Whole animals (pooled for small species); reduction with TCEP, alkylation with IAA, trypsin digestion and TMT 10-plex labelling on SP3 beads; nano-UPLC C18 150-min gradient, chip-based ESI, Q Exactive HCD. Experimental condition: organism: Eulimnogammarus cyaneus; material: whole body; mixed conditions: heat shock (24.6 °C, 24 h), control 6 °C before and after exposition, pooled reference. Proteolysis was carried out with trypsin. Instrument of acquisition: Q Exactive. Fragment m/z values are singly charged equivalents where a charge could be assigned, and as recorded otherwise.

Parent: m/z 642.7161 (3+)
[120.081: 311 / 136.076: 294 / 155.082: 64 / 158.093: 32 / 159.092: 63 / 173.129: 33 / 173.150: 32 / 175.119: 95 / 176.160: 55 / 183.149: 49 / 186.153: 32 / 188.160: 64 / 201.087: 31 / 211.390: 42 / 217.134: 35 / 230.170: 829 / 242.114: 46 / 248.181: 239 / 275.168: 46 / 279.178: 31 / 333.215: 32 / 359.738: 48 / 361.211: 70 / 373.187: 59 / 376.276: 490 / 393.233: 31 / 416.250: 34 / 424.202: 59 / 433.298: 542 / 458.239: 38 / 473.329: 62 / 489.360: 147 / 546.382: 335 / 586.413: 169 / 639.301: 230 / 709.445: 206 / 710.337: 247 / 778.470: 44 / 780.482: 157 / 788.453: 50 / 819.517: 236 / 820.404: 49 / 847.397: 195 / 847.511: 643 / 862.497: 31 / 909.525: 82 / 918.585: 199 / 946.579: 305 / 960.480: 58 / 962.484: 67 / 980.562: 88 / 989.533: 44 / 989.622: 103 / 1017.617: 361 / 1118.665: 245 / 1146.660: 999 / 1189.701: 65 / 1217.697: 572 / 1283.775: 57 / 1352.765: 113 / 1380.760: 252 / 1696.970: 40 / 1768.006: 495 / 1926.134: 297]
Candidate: [+229.1629]-MK[+229.1629]EVAEAYLGK[+229.1629] [0.99]
Modified residues: a TMT 6/10/11-plex tag on the N-terminus, a TMT 6/10/11-plex tag on K2 and a TMT 6/10/11-plex tag on K11 | Chemical formula: C79[13C]12H151N16[15N]3O23S | Calculated mass: 1925.1265 Da | Mass error: +0.0 ppm | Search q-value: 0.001 | Measured neutral mass: 1925.126 Da | Residues the ladder does not order: none
Interpreted peaks:
1146.660: b6
230.170: intact tag
847.511: b3
1217.697: b7
433.298: y2
376.276: y1
1017.617: b5
546.382: y3
946.579: b4
1926.134: parent
136.076: Y immonium
1380.760: b8
1118.665: a6
819.517: a3
709.445: y4
918.585: a4
780.482: y5
1352.765: a8
989.622: a5
980.562: y7
909.525: y6
361.211: b1
1189.701: a7
359.738: b2++
333.215: a1
201.087: int AE